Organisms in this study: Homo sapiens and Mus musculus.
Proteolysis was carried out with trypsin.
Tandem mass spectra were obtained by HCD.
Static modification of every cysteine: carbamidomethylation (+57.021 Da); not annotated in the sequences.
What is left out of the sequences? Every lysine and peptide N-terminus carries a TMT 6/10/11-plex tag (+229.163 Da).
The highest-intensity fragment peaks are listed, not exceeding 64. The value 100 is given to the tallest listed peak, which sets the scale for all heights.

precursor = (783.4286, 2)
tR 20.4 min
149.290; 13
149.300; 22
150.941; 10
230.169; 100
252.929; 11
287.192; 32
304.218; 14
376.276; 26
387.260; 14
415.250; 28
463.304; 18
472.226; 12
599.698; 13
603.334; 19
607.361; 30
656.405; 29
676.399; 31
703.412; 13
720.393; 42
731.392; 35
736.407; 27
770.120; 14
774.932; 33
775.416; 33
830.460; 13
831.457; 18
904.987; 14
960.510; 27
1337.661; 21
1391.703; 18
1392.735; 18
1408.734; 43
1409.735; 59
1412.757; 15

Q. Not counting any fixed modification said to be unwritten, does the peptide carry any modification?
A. None.

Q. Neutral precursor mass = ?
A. First m/z − 1.00728, then × 2: 1564.843 Da.

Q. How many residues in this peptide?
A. It has 11 residues.

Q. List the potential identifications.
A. GQSTQVEGSSK, firm

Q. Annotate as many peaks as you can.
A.
376.276 y1
463.304 y2
607.361 y4
736.407 y5
287.192 b1
415.250 b2
603.334 b4
731.392 b5
830.460 b6
387.260 a2
774.932 prec-NH3++
230.169 tag ion

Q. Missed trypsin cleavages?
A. No.

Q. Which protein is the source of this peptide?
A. Histone-lysine N-methyltransferase 2A (Kmt2a, P55200, Mus musculus), residues 2498 to 2508.

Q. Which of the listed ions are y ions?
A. y1, y2, y4 and y5.